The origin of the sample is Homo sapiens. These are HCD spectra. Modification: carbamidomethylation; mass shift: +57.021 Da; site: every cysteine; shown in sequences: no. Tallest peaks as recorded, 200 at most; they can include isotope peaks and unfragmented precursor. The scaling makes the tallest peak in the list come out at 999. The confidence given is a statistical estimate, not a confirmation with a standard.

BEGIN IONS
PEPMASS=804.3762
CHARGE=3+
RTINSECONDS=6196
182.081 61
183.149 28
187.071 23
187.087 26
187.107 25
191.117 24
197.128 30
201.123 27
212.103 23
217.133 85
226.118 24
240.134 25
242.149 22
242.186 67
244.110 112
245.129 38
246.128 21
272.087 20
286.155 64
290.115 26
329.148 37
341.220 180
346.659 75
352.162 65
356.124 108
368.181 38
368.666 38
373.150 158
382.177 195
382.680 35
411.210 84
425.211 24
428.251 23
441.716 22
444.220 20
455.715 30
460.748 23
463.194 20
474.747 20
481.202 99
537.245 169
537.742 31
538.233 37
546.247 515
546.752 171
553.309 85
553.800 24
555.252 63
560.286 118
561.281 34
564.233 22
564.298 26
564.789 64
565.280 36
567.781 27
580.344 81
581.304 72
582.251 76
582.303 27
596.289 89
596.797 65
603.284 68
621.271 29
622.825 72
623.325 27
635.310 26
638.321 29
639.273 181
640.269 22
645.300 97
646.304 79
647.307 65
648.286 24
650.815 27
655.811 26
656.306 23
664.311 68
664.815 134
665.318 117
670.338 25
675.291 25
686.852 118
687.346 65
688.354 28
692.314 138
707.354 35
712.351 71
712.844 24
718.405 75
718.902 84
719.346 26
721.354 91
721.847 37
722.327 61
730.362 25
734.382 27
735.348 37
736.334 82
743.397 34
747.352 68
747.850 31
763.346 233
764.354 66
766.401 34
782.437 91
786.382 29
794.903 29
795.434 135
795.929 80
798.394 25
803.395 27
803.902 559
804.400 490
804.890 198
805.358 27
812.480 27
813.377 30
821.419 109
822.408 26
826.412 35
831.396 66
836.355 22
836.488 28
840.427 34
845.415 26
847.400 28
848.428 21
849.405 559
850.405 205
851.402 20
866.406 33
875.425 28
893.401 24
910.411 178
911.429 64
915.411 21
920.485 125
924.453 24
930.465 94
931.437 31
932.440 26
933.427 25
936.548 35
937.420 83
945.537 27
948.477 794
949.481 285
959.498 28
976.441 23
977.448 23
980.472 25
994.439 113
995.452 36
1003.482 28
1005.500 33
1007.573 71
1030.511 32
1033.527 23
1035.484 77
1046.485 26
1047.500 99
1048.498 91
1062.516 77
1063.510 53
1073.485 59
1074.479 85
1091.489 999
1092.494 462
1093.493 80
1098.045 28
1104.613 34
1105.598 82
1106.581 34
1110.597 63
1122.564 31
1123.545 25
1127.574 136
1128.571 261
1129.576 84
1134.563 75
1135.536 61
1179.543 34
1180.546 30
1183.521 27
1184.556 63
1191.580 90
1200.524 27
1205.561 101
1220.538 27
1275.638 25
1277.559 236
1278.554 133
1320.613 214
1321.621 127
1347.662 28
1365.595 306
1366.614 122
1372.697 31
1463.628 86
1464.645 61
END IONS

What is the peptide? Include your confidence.
VDHQ(+0.98)TGPIVWGEPGTNGQHAFY
Confidence: 0.99

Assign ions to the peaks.
1091.489 is y10; 948.477 is b9; 849.405 is b8; 546.247 is y10(2+); 1092.494 is y10 13C; 949.481 is b9 13C; 1277.559 is y12; 1320.613 is b12; 850.405 is b8 13C; 382.177 is y3-H2O; 639.273 is b6; 546.752 is y10(2+) 13C; 537.245 is y4; 373.150 is int. WGE; 1278.554 is y12 13C; 1321.621 is b12 13C; 920.485 is a9; 994.439 is y9; 244.110 is int. WG; 821.419 is a8; 481.202 is b4; 930.465 is b9-H2O; 1191.580 is b11; 596.289 is b11(2+); 1463.628 is y13; 1074.479 is y10-NH3; 553.309 is int. PIVWG; 937.420 is y8; 736.334 is b7; 1093.493 is y10 13C2; 582.251 is b5; 1134.563 is b10; 831.396 is b8-H2O; 352.162 is b3; 286.155 is int. VW; 555.252 is int. PGTNGQ; 182.081 is y1; 722.327 is y6; 1073.485 is y10-H2O; 368.666 is b7(2+); 329.148 is y2; 931.437 is b9-NH3; 621.271 is b6-H2O; 567.781 is b10(2+); 1220.538 is y11; 932.440 is b9-NH3 13C; 187.107 is a2; 425.211 is b8(2+); 648.286 is y5-NH3; 187.071 is int. GE; 977.448 is y9-H2O 13C; 976.441 is y9-H2O; 836.355 is y7; 564.233 is b5-H2O; 851.402 is b8 13C2; 474.747 is b9(2+); 463.194 is b4-H2O

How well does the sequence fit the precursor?
The deviation from the calculated m/z of 804.3732 is +3.7 ppm.